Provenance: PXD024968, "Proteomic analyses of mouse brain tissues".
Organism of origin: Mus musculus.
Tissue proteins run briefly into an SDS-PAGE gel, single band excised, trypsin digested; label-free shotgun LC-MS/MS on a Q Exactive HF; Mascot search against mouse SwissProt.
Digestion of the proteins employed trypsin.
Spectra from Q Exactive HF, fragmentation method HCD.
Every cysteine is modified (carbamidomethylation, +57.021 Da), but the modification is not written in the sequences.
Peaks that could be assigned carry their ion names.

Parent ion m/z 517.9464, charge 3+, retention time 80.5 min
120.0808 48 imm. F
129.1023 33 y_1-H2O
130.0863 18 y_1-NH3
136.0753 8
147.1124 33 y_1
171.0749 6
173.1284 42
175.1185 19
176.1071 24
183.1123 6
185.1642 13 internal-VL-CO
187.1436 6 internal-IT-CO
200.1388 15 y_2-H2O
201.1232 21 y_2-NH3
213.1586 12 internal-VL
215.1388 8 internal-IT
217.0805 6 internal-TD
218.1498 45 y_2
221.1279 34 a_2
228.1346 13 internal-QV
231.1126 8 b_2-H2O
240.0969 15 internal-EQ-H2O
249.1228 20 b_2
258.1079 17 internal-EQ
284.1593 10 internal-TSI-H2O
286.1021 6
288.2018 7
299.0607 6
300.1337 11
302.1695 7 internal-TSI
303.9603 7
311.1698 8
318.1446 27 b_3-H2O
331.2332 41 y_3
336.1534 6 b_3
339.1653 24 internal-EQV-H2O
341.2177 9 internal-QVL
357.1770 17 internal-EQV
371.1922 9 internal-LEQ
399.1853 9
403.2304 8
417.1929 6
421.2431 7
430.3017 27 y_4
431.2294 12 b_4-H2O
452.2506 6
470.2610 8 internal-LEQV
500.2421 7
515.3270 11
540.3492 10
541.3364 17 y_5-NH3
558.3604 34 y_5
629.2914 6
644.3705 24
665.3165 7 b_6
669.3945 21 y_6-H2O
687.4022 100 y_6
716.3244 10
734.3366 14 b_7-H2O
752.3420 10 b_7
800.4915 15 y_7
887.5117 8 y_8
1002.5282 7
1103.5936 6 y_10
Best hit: FTSITDSLEQVLAK
Match confidence: 99%
Modifications: none | Precursor mass error: -1.2 ppm | Taxon: Mus musculus | Observed mass: 1550.817 Da